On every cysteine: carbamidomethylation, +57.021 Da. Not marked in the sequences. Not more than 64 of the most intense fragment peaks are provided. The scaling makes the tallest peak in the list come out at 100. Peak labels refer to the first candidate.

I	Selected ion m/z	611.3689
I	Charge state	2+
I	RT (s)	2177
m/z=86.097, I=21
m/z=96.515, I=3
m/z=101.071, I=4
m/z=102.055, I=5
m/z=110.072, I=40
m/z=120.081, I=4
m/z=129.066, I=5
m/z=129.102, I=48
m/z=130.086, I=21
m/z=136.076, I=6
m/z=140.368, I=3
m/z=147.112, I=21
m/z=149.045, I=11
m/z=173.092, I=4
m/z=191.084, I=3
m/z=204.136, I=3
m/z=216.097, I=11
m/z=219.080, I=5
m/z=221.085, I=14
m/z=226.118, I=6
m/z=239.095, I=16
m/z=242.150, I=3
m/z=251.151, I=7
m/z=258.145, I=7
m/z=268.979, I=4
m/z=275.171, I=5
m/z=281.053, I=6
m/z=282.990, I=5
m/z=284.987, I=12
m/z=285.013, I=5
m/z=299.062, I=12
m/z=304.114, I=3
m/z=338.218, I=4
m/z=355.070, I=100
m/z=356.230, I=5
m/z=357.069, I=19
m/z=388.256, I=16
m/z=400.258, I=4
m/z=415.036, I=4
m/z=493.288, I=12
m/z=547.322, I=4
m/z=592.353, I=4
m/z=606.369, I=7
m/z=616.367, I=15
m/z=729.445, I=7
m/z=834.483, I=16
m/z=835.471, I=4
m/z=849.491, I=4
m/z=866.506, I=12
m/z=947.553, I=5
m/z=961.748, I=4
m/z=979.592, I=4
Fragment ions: imm L/I at 86.097, imm Q at 101.071, imm H at 110.072, y1-H2O+ at 129.102, y1-NH3+ at 130.086, y1+ at 147.112, b2-NH3+ at 226.118, internal LQ at 242.150, internal IH at 251.151, y2-NH3+ at 258.145, y2+ at 275.171, b3-H2O+ at 338.218, b3+ at 356.230, y3+ at 388.256, b4+ at 493.288, y9++ at 547.322, b5+ at 606.369, y5+ at 616.367, y6+ at 729.445, b7+ at 834.483, y7-NH3+ at 849.491, y7+ at 866.506, y8+ at 979.592
Proposed peptide: KNIHIIDLQK
Posterior probability: 99%
Mods: none | Chemical formula: C55H96N16O15 | Theoretical neutral mass: 1220.7241 Da | Mass error: -0.7 ppm | Share of listed intensity explained: 50% | Bond coverage: 8 of 9 | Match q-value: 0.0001 | Observed mass: 1220.723 Da | Order not fixed by the main ion series: I6-D7

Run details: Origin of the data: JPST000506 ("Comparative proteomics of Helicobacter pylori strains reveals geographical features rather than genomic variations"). Conditions of this sample: organism: Helicobacter pylori. The sample was digested using trypsin.